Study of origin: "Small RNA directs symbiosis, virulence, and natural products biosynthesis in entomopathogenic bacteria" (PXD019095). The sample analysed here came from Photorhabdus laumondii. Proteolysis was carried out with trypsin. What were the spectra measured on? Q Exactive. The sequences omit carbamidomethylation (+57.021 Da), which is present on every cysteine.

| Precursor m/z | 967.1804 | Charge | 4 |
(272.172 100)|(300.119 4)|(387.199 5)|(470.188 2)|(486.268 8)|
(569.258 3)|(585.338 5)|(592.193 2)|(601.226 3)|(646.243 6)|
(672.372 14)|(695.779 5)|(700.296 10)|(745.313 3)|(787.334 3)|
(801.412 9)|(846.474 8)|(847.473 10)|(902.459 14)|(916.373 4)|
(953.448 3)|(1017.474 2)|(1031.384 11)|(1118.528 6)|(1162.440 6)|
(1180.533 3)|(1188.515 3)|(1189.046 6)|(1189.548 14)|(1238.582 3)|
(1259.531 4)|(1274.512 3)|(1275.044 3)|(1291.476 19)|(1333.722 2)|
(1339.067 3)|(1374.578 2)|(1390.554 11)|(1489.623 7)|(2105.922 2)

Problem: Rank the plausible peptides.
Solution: MPDEQVSEDMEVVSEQQNSADKAEASETESVVDPR [strong]

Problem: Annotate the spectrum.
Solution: y2 272.172; b11 1291.476; y8 902.459; y22 2+ isotope 1189.548; y6 672.372; b12 1390.554; b9 1031.384; b6 700.296; y7 801.412; y4 486.268; b13 1489.623; b10 1162.440; y22 2+ 1189.046; y10 1118.528; y3 387.199; y5 585.338; b8 916.373; int. PDEQV 569.258; b24 2+ 1339.067; b5 601.226; y23 2+ 1238.582; b7 787.334; y22-NH3 2+ 1180.533; b25 2+ 1374.578; int. PDEQ 470.188

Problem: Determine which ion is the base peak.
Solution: The annotation at m/z 272.172 is y2, which stands for the last 2 residues (PR), charge 1+.

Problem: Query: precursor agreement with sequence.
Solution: The computed m/z is 967.1770; the error is therefore +3.5 ppm.

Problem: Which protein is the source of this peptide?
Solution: Protein GrpE (grpE, Q7N1U7), residues 8 to 42.

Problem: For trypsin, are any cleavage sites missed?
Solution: Missed cleavages: 1; C-terminal to K22.